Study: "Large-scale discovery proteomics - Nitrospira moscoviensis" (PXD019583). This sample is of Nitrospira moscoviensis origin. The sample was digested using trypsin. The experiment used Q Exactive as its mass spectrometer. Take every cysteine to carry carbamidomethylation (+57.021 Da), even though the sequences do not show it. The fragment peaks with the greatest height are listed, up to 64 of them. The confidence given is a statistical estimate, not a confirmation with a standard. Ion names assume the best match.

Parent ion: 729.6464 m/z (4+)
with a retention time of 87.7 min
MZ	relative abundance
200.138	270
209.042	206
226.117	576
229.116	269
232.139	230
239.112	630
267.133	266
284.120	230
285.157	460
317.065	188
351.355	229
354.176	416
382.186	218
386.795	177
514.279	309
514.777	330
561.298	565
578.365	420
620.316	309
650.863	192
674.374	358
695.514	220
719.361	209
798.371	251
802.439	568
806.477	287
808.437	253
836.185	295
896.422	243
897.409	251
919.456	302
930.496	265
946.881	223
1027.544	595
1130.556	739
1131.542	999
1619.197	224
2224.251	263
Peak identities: b2 239.112, y9 1027.544, y7 802.439, y5 561.298, b5 578.365, internal-PQQ 354.176, y6 674.374, y9++ iso1 514.777, y9++ 514.279, b7 806.477, y8 930.496, b14++ 808.437, y2 232.139
Candidate: HTLLIIDAPIRGWETTAPQQLSLEGR (prob. 0.90)
Monoisotopic mass: 2914.5665 Da
Error: -3.4 ppm
Matched intensity: 40%
Backbone bonds with an ion: 10 of 25
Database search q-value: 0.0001
Precursor neutral mass: 2914.556 Da
Stretches of unproven order: H1-T2, I6-D7, A8-E14, T15-A17, S22-E24, G25-R26